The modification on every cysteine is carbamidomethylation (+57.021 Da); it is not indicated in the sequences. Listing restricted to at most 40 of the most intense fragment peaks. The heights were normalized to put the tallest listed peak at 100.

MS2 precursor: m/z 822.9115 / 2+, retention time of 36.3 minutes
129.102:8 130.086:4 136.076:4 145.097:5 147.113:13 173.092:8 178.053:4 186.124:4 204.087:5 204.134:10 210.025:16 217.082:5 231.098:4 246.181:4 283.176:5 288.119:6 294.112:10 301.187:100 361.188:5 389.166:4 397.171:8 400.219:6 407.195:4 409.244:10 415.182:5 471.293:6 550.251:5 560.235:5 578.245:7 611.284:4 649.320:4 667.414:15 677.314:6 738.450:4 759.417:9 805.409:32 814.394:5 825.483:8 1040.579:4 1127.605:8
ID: TADTESSQSAPVGIPGK
Estimated confidence: 99%
Backbone bonds with an ion: 12 of 16; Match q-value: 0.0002; Species: Porites lobata; Order taken from the database: T1-A2, S7-Q8, P11-V12, G13-I14
Annotated peaks: 301.187: y3, 667.414: y7, 147.113: y1, 204.134: y2, 1127.605: y12, 173.092: b2, 825.483: y9, 129.102: y1-H2O, 288.119: b3, 471.293: y5, 145.097: a2, 814.394: precursor-NH3++, 283.176: y3-H2O, 217.082: int(DT), 738.450: y8, 1040.579: y11, 389.166: b4, 186.124: y2-H2O, 231.098: int(TE), 130.086: y1-NH3

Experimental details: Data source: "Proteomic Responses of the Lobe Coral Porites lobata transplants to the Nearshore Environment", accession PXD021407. In terms of species, the sample is from Porites lobata. Sample details: material: coral fragment; extract: host S9 post-mitochondrial protein fraction, tryptic digest. The protein sample was treated with trypsin for digestion. Measured on Q Exactive (HCD).